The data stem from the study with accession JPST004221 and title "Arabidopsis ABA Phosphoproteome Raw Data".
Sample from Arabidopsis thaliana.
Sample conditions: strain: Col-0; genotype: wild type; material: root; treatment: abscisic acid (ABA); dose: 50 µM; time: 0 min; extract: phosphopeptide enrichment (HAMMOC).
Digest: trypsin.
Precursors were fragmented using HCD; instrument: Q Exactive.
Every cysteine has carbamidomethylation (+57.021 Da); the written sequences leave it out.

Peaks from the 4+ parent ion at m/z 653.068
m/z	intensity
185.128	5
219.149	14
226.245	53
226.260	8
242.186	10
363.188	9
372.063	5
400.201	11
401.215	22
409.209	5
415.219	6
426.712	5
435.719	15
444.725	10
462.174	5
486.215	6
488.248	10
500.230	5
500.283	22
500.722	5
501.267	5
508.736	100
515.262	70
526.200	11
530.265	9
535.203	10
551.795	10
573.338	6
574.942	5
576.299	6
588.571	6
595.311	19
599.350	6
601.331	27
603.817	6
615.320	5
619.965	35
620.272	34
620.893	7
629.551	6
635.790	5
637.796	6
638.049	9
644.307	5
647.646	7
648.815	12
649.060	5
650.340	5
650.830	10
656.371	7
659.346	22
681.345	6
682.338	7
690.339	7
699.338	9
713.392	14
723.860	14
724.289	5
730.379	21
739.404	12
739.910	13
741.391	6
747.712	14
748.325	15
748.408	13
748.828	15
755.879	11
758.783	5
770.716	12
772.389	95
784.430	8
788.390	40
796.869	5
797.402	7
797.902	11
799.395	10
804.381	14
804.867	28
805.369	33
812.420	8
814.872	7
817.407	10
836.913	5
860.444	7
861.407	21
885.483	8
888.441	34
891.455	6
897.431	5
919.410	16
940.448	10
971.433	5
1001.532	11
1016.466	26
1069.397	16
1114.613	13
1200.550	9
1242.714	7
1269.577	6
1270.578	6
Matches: {"TRETLESALLKS[Phospho]PSPDNNNVSEK": 0.95}
Mods: phosphorylation on S12
Formula: C105H178N31O44P
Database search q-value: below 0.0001
Peak annotations:
m/z 363.188: y3
m/z 576.299: y5
m/z 690.339: y6
m/z 804.381: y7
m/z 919.410: y8
m/z 1016.466: y9
m/z 508.736: y9²⁺
m/z 1200.550: y11
m/z 748.325: y13²⁺
m/z 804.867: y14²⁺
m/z 861.407: y15²⁺
m/z 940.448: y17²⁺
m/z 488.248: b4
m/z 601.331: b5
m/z 730.379: b6
m/z 817.407: b7
m/z 409.209: b7²⁺
m/z 888.441: b8
m/z 444.725: b8²⁺
m/z 1001.532: b9
m/z 501.267: b9²⁺
m/z 1114.613: b10
m/z 1242.714: b11
m/z 797.402: b14²⁺
m/z 1269.577: y12-H3PO4
m/z 699.338: y13-H3PO4²⁺
m/z 755.879: y14-H3PO4²⁺
m/z 812.420: y15-H3PO4²⁺
m/z 891.455: y17-H3PO4²⁺
m/z 799.395: b7-H2O
m/z 400.201: b7-H2O²⁺
m/z 435.719: b8-H2O²⁺
m/z 656.371: b12-H3PO4²⁺
m/z 748.408: b14-H3PO4²⁺
m/z 788.390: b14-H2O²⁺
m/z 836.913: b15-H2O²⁺
m/z 573.338: a5
m/z 860.444: a8
m/z 648.815: prec-NH3⁴⁺
m/z 185.128: int. AL
m/z 242.186: int. LK
m/z 500.283: int. RETL
m/z 649.060: prec-NH3⁴⁺ 13C
m/z 748.828: y13²⁺ 13C
m/z 797.902: b14²⁺ 13C
m/z 805.369: y14²⁺ 13C
m/z 1270.578: y12-H3PO4 13C